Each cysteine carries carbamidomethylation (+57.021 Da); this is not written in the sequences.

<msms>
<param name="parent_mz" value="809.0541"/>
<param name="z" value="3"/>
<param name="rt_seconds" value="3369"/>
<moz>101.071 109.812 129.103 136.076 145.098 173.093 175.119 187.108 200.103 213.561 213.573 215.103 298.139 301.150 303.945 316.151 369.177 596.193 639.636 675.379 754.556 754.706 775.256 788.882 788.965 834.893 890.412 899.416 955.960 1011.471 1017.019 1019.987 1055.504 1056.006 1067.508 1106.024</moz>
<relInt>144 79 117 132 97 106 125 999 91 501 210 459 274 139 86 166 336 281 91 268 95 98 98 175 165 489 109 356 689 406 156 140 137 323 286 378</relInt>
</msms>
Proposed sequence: DVTAQLESEQEKYNDTAQSLR (0.90)
Elemental formula: C100H161N29O41
Calculated mass: 2424.1405 Da
Explained intensity: 76%
Cleavages seen: 9 of 20
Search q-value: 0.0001
Taxon: Mus musculus
Precursor neutral mass: 2424.140 Da
Residues whose order the peaks leave open: D1-V2, S8-K12, Y13-D15, T16-L20
Matched peaks:
175.119: y1 +R
675.379: y6
1067.508: y9 +YND
834.893: y14++
899.416: y15++ +E
955.960: y16++ +L
1019.987: y17++ +Q
1055.504: y18++ +A
1106.024: y19++ +T
215.103: b2 +DV
316.151: b3 +T
890.412: y15-H2O++
1011.471: y17-NH3++
298.139: b3-H2O
369.177: b4-H2O
187.108: a2
145.098: internal TA-CO
173.093: internal TA
200.103: internal AQ
301.150: internal TAQ
101.071: Q immonium
136.076: Y immonium
1056.006: y18++ isotope

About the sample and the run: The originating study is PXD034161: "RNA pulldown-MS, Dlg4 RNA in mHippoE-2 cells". Species: Mus musculus. Enzymatic digestion was performed using trypsin. Instrument: Q Exactive HF.